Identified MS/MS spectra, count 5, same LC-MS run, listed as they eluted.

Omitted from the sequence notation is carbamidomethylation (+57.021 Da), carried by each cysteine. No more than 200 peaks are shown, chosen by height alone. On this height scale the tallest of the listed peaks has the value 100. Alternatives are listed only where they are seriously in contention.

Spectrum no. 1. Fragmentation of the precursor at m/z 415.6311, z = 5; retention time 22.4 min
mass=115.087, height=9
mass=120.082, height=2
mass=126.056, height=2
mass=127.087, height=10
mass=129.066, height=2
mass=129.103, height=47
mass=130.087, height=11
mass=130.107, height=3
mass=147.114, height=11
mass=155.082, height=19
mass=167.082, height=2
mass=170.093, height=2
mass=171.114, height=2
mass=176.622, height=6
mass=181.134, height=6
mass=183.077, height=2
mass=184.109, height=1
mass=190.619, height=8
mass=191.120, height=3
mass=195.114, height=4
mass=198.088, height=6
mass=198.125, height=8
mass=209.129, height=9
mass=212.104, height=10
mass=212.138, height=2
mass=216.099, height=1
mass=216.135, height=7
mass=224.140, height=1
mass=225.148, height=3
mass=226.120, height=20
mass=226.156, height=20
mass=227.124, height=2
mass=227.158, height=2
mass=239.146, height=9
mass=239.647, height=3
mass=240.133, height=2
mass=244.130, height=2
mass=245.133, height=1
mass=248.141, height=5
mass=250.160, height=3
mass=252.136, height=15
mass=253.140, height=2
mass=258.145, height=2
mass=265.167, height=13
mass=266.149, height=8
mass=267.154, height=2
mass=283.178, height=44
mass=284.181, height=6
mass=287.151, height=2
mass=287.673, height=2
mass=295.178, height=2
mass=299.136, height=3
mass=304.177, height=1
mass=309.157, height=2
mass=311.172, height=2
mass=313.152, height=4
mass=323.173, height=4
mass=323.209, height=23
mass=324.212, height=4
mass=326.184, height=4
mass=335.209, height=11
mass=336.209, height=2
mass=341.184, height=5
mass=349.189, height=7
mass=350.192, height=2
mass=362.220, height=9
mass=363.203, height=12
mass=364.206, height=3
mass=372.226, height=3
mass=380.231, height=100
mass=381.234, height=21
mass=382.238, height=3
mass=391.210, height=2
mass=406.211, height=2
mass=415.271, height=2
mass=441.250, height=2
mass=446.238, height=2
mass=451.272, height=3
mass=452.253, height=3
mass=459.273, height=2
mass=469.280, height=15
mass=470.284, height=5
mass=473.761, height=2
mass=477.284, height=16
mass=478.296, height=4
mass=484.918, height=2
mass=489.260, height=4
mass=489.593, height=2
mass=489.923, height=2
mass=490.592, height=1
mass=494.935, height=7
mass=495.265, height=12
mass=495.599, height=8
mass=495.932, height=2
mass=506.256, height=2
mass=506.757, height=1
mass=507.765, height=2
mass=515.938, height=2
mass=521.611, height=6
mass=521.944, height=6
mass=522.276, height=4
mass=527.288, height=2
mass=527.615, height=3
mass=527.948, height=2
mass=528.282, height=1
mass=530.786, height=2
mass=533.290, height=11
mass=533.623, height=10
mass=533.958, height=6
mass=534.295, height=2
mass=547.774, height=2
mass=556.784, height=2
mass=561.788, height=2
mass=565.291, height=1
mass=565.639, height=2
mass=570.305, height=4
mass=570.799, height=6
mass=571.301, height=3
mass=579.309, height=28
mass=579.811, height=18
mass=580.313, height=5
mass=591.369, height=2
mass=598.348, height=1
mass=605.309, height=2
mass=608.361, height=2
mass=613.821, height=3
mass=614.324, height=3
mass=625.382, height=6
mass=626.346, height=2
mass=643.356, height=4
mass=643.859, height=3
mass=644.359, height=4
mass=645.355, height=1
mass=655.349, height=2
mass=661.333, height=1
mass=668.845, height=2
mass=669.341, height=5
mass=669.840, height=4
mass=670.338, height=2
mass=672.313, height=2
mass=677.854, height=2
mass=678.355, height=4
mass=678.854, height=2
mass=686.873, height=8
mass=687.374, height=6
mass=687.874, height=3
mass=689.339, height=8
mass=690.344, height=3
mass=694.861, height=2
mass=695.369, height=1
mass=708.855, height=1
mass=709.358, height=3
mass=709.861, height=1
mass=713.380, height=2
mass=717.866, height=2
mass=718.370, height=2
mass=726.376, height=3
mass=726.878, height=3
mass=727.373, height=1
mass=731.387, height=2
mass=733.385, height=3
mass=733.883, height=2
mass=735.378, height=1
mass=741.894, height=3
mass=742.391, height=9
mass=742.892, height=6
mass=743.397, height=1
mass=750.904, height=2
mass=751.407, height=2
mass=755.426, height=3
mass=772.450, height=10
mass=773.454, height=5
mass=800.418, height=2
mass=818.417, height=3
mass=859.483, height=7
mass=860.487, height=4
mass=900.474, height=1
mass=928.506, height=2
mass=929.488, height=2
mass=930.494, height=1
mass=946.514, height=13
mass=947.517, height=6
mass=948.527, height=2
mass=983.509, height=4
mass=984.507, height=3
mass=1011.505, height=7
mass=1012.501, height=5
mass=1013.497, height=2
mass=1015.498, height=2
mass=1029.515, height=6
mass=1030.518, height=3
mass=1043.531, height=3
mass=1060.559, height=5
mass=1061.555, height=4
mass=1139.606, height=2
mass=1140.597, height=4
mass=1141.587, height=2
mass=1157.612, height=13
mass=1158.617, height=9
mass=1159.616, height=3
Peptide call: KPGPPPQSKPNSSFRPPQK
Posterior probability: 99%
Mods: none
Calculated monoisotopic mass: 2073.1120 Da
Share of listed intensity explained: 72%
Peak identities:
147.114: y1
372.226: y3
469.280: y4
625.382: y5
209.129: y5^3+
772.450: y6
859.483: y7
946.514: y8
473.761: y8^2+
1060.559: y9
530.786: y9^2+
1157.612: y10
579.309: y10^2+
643.356: y11^2+
686.873: y12^2+
750.904: y13^2+
533.290: y14^3+
565.639: y15^3+
226.156: b2
283.178: b3
380.231: b4
190.619: b4^2+
477.284: b5
239.146: b5^2+
287.673: b6^2+
129.103: y1-H2O
130.087: y1-NH3
258.145: y2-NH3
451.272: y4-H2O
452.253: y4-NH3
755.426: y6-NH3
928.506: y8-H2O
929.488: y8-NH3
1043.531: y9-NH3
1139.606: y10-H2O
570.305: y10-H2O^2+
570.799: y10-NH3^2+
678.355: y12-NH3^2+
741.894: y13-H2O^2+
742.391: y13-NH3^2+
265.167: b3-H2O
266.149: b3-NH3
362.220: b4-H2O
363.203: b4-NH3
127.087: int(PG-CO)
155.082: int(PG)
184.109: int(PN-CO)
195.114: int(PP)
198.088: int(QS-H2O)
198.125: int(PQ-CO)
212.104: int(PN)
216.099: int(QS)
216.135: int(SK)
226.120: int(PQ)
252.136: int(PGP)
299.136: int(PNS)
304.177: int(FR)
313.152: int(PQS)
323.173: int(PPQ)
349.189: int(PGPP)
391.210: int(SFR)
441.250: int(PQSK)
689.339: int(PNSSFR)
120.082: imm. F
130.107: y1-H2O isotope
191.120: b4^2+ isotope
227.124: int(PQ) isotope
227.158: b2 isotope
239.647: b5^2+ isotope
253.140: int(PGP) isotope
267.154: b3-NH3 isotope
284.181: b3 isotope
350.192: int(PGPP) isotope
364.206: b4-NH3 isotope
381.234: b4 isotope
382.238: b4 2nd isotope
470.284: y4 isotope
533.623: y14^3+ isotope
533.958: y14^3+ 2nd isotope
534.295: y14^3+ 3rd isotope
571.301: y10-NH3^2+ isotope
579.811: y10^2+ isotope
580.313: y10^2+ 2nd isotope
643.859: y11^2+ isotope
644.359: y11^2+ 2nd isotope
678.854: y12-NH3^2+ isotope
687.374: y12^2+ isotope
687.874: y12^2+ 2nd isotope
690.344: int(PNSSFR) isotope
742.892: y13-NH3^2+ isotope
743.397: y13-NH3^2+ 2nd isotope
751.407: y13^2+ isotope
773.454: y6 isotope
860.487: y7 isotope
930.494: y8-NH3 isotope
947.517: y8 isotope
948.527: y8 2nd isotope
1061.555: y9 isotope
1158.617: y10 isotope
1159.616: y10 2nd isotope

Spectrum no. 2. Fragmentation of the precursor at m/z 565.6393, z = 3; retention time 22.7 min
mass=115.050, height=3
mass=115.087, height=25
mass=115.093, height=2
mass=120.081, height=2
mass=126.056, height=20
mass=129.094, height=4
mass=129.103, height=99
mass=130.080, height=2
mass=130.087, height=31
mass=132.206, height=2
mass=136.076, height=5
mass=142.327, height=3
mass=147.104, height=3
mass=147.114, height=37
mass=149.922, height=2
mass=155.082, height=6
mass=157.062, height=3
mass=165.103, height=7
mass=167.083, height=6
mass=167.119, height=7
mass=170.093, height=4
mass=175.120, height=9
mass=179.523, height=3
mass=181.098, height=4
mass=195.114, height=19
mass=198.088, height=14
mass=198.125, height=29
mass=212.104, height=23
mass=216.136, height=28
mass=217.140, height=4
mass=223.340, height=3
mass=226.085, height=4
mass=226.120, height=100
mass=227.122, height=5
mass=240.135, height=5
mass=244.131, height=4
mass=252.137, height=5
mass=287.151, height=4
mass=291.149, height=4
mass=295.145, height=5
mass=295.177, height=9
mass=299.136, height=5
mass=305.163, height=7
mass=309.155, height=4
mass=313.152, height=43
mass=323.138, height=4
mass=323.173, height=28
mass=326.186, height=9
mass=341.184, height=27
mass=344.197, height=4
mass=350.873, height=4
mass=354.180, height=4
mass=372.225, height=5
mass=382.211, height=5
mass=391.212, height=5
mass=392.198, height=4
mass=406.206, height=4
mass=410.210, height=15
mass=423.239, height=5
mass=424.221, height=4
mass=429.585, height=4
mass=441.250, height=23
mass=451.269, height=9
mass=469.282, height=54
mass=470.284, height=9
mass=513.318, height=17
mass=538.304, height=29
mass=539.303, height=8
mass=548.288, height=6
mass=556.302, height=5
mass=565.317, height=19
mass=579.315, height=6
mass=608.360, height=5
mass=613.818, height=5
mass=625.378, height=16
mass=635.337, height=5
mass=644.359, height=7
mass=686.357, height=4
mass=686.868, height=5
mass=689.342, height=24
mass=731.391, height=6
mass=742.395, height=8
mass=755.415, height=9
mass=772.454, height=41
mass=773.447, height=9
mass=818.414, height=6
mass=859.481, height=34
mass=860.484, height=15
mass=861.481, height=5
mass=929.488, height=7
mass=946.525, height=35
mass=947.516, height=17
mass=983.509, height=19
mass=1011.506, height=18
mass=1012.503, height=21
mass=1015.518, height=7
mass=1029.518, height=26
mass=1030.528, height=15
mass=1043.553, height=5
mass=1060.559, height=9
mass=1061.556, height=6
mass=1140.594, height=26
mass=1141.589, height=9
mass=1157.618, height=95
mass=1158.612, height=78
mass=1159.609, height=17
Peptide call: PPQSKPNSSFRPPQK
Posterior probability: 99%
Mods: none
Calculated monoisotopic mass: 1693.8900 Da
Share of listed intensity explained: 73%
Peak identities:
147.114: y1
372.225: y3
469.282: y4
625.378: y5
772.454: y6
859.481: y7
946.525: y8
1060.559: y9
1157.618: y10
579.315: y10^2+
686.868: y12^2+
195.114: b2
323.173: b3
410.210: b4
538.304: b5
613.818: b11^2+
129.103: y1-H2O
130.087: y1-NH3
451.269: y4-H2O
608.360: y5-NH3
755.415: y6-NH3
929.488: y8-NH3
1043.553: y9-NH3
1140.594: y10-NH3
742.395: y13-NH3^2+
305.163: b3-H2O
392.198: b4-H2O
731.391: b7-H2O
818.414: b8-H2O
167.119: a2
295.177: a3
382.211: a4
198.125: int(PQ-CO)
212.104: int(PN)
216.136: int(SK)
226.120: int(PQ)
299.136: int(PNS)
313.152: int(PQS)
326.186: int(QSK-H2O)
344.197: int(QSK)
391.212: int(SFR)
441.250: int(PQSK)
689.342: int(PNSSFR)
120.081: imm. F
217.140: int(SK) isotope
227.122: int(PQ) isotope
470.284: y4 isotope
539.303: b5 isotope
860.484: y7 isotope
861.481: y7 2nd isotope
1061.556: y9 isotope
1141.589: y10-NH3 isotope
1158.612: y10 isotope
1159.609: y10 2nd isotope

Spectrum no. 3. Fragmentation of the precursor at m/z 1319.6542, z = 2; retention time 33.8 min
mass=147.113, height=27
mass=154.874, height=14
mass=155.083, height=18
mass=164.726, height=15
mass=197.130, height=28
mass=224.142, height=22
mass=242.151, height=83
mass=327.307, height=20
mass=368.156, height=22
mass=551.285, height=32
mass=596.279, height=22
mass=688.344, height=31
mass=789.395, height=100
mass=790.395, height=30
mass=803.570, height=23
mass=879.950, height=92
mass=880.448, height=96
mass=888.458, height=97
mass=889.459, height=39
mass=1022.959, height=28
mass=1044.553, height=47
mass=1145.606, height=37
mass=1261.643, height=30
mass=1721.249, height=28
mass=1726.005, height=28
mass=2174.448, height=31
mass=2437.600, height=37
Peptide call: (carb)-PQDPTVAKGALAGEDTGVVTHEQFK
Posterior probability: 85%
Mods: carbamylation on the N-terminus
Calculated monoisotopic mass: 2637.3035 Da
Share of listed intensity explained: 68%
Peak identities:
147.113: y1
551.285: y4
688.344: y5
789.395: y6
888.458: y7
1044.553: y9
1145.606: y10
879.950: y17^2+
242.151: int(GAL)
368.156: int(THE)
790.395: y6 isotope
880.448: y17^2+ isotope
889.459: y7 isotope

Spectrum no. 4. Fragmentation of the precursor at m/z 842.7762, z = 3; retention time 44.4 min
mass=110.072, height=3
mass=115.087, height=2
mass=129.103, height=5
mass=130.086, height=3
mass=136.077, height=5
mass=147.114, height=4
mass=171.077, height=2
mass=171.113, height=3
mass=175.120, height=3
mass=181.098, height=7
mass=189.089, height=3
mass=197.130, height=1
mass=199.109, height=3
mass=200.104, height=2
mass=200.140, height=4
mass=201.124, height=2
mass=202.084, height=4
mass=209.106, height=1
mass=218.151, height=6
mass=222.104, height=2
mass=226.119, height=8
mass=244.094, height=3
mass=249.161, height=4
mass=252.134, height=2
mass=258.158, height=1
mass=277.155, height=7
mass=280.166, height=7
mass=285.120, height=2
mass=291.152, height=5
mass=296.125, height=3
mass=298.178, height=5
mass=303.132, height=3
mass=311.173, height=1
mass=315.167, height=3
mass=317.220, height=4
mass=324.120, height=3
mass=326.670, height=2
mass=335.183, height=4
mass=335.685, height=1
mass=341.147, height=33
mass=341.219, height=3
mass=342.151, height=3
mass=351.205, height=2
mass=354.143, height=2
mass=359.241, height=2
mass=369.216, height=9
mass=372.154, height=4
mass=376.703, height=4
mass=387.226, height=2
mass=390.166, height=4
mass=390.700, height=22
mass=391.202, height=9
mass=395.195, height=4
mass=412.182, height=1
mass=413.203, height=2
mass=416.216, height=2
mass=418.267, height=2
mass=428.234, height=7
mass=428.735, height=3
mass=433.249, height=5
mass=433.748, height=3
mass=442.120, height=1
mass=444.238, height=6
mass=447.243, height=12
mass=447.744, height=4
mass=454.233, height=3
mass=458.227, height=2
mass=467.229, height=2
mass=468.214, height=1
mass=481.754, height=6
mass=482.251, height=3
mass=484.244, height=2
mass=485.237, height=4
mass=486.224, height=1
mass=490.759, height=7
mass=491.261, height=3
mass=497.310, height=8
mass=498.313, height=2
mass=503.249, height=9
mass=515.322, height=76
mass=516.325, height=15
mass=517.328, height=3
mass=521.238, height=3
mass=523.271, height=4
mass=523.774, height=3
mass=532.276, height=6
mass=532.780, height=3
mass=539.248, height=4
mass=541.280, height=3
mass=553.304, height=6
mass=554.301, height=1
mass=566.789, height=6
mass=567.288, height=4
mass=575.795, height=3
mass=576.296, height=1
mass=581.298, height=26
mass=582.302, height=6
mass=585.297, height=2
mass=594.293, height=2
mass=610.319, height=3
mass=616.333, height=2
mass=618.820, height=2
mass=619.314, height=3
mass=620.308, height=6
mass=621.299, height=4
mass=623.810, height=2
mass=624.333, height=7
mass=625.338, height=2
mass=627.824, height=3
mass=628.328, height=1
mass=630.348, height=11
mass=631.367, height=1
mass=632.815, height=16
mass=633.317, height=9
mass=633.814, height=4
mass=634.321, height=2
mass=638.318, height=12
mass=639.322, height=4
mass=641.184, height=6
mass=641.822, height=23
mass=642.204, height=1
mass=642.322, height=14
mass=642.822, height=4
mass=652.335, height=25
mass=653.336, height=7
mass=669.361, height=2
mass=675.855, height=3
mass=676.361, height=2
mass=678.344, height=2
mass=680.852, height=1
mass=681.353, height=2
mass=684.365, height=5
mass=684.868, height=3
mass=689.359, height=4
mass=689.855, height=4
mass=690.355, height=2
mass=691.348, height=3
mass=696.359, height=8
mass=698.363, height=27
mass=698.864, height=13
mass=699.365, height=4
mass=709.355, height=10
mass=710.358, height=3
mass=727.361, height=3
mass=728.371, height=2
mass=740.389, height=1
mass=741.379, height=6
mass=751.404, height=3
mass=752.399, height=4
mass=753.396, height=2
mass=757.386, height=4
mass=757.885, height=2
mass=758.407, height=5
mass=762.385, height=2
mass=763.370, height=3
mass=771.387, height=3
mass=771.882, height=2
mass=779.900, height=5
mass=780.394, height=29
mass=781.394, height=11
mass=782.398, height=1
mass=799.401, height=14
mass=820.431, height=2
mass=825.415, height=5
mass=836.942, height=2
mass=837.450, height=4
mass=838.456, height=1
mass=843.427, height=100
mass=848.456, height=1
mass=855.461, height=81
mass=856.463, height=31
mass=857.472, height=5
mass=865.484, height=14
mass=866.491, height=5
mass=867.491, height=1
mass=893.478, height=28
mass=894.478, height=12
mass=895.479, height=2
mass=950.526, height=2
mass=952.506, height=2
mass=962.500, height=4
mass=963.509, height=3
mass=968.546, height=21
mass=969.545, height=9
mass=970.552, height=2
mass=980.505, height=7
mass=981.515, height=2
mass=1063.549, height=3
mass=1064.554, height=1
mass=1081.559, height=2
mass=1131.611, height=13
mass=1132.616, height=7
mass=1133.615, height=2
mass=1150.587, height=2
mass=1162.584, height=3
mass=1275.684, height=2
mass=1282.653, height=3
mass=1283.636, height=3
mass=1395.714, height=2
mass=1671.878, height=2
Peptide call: RTWHAQISTSNLYLPQDPTVAK
Posterior probability: 99%
Mods: none
Calculated monoisotopic mass: 2525.3027 Da
Share of listed intensity explained: 73%
Peak identities:
147.114: y1
218.151: y2
317.220: y3
418.267: y4
515.322: y5
630.348: y6
758.407: y7
855.461: y8
428.234: y8^2+
968.546: y9
1131.611: y10
258.158: b2
444.238: b3
581.298: b4
291.152: b4^2+
652.335: b5
326.670: b5^2+
780.394: b6
390.700: b6^2+
893.478: b7
447.243: b7^2+
980.505: b8
490.759: b8^2+
1081.559: b9
541.280: b9^2+
641.822: b11^2+
1395.714: b12
698.363: b12^2+
779.900: b13^2+
1671.878: b14
129.103: y1-H2O
130.086: y1-NH3
200.140: y2-H2O
201.124: y2-NH3
497.310: y5-H2O
249.161: y5-H2O^2+
741.379: y7-NH3
837.450: y8-H2O
762.385: b6-H2O
763.370: b6-NH3
962.500: b8-H2O
481.754: b8-H2O^2+
1063.549: b9-H2O
532.276: b9-H2O^2+
1150.587: b10-H2O
575.795: b10-H2O^2+
632.815: b11-H2O^2+
689.359: b12-H2O^2+
689.855: b12-NH3^2+
771.387: b13-NH3^2+
553.304: a4
752.399: a6
865.484: a7
171.077: int(ST-H2O)
171.113: int(VA)
181.098: int(PT-H2O)
189.089: int(ST)
199.109: int(PT)
200.104: int(AQ)
202.084: int(SN)
209.106: int(HA)
226.119: int(PQ)
244.094: int(QD)
277.155: int(LY)
280.166: int(PTV-H2O)
285.120: int(TSN-H2O)
298.178: int(PTV)
303.132: int(TSN)
315.167: int(SNL)
341.147: int(PQD)
369.216: int(PTVA)
390.166: int(STSN)
391.202: int(NLY)
413.203: int(DPTV)
416.216: int(TSNL)
454.233: int(LPQD)
539.248: int(PQDPT)
638.318: int(PQDPTV)
110.072: imm. H
136.077: imm. Y
342.151: int(PQD) isotope
428.735: y8^2+ isotope
447.744: b7^2+ isotope
482.251: b8-H2O^2+ isotope
491.261: b8^2+ isotope
498.313: y5-H2O isotope
516.325: y5 isotope
517.328: y5 2nd isotope
532.780: b9-H2O^2+ isotope
576.296: b10-H2O^2+ isotope
582.302: b4 isotope
633.317: b11-H2O^2+ isotope
633.814: b11-H2O^2+ 2nd isotope
634.321: b11-H2O^2+ 3rd isotope
639.322: int(PQDPTV) isotope
642.322: b11^2+ isotope
642.822: b11^2+ 2nd isotope
653.336: b5 isotope
690.355: b12-NH3^2+ isotope
698.864: b12^2+ isotope
699.365: b12^2+ 2nd isotope
753.396: a6 isotope
771.882: b13-NH3^2+ isotope
781.394: b6 isotope
782.398: b6 2nd isotope
838.456: y8-H2O isotope
856.463: y8 isotope
857.472: y8 2nd isotope
866.491: a7 isotope
867.491: a7 2nd isotope
894.478: b7 isotope
895.479: b7 2nd isotope
963.509: b8-H2O isotope
969.545: y9 isotope
970.552: y9 2nd isotope
981.515: b8 isotope
1064.554: b9-H2O isotope
1132.616: y10 isotope
1133.615: y10 2nd isotope

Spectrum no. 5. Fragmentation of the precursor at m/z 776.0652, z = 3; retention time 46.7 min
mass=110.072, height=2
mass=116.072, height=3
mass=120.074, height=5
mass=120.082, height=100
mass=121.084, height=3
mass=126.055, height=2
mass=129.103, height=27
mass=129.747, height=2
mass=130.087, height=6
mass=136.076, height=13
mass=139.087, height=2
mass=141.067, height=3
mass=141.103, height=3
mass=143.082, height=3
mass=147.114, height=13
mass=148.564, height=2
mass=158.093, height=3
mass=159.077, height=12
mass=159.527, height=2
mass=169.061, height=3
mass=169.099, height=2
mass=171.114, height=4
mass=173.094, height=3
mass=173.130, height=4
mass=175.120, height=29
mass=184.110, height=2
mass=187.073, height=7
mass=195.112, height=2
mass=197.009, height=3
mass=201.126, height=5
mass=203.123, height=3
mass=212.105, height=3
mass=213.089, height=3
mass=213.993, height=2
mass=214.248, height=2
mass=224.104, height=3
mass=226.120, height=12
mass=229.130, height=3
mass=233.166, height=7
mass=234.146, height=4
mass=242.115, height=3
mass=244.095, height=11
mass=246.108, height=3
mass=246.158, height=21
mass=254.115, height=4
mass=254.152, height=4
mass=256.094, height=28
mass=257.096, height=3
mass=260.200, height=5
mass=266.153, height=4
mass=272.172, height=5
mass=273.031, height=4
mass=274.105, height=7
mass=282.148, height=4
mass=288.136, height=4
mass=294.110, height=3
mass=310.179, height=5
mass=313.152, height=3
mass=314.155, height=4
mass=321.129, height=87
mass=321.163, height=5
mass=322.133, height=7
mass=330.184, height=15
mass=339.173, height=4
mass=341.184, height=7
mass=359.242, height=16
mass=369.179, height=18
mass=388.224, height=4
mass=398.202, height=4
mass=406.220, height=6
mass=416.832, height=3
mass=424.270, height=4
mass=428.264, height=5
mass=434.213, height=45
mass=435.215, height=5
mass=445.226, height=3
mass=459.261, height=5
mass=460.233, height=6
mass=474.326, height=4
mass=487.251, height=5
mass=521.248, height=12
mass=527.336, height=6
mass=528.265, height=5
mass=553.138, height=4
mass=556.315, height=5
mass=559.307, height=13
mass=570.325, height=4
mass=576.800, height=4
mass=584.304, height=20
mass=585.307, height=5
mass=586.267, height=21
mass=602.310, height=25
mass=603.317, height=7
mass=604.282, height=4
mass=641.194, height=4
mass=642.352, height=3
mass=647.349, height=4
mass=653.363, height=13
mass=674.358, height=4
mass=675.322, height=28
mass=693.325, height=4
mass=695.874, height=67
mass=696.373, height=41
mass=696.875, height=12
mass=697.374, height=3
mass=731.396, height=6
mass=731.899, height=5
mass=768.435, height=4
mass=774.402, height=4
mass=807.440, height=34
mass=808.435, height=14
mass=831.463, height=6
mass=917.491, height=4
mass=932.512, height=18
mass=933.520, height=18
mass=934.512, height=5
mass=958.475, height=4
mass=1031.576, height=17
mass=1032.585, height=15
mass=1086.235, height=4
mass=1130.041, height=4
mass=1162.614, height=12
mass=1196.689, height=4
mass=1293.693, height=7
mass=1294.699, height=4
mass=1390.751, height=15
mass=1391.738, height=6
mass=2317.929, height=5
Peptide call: (ac)-MFLSTAATAPPSSSKPGPPPQSK
Posterior probability: 99%
Mods: acetylation on the N-terminus
Calculated monoisotopic mass: 2325.1675 Da
Share of listed intensity explained: 55%
Peak identities:
147.114: y1
234.146: y2
459.261: y4
556.315: y5
653.363: y6
807.440: y8
1293.693: y13
647.349: y13^2+
1390.751: y14
695.874: y14^2+
731.396: y15^2+
321.129: b2
434.213: b3
521.248: b4
693.325: b6
129.103: y1-H2O
130.087: y1-NH3
173.094: y3-NH3^2+
604.282: b5-H2O
675.322: b6-H2O
406.220: a3
141.103: int(AP-CO)
143.082: int(AA)
169.099: int(AP)
173.130: int(LS-CO)
201.126: int(LS)
226.120: int(PQ)
266.153: int(APP)
282.148: int(PPS)
313.152: int(PQS)
341.184: int(ATAP)
369.179: int(PPSS)
487.251: int(PSSSK)
584.304: int(PPSSSK)
120.082: imm. F
121.084: imm. F isotope
322.133: b2 isotope
435.215: b3 isotope
585.307: int(PPSSSK) isotope
696.373: y14^2+ isotope
696.875: y14^2+ 2nd isotope
697.374: y14^2+ 3rd isotope
731.899: y15^2+ isotope
1294.699: y13 isotope

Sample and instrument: Sample organism: Homo sapiens. Frag. method: HCD.